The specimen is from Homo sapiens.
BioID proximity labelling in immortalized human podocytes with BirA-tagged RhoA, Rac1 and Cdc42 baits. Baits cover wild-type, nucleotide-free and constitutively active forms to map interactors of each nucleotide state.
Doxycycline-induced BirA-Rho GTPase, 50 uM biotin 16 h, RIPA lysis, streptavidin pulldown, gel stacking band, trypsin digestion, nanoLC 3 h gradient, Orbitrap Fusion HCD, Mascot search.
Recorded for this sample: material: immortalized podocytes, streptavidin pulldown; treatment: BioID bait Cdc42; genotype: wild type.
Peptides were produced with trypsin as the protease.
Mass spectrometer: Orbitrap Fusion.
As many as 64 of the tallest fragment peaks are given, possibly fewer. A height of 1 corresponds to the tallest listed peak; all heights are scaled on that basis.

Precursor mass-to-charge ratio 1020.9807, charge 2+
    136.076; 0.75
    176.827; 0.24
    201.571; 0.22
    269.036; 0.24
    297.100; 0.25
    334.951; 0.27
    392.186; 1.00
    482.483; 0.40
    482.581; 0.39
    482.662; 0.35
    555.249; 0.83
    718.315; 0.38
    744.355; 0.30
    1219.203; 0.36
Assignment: [Formyl]-SLYYYIQQDTKGDYQK
Confidence: 35%
Observed mass: 2039.947 Da
Matched peaks: 392.186 [b3] | 555.249 [b4] | 136.076 [immonium Y] | 718.315 [b5]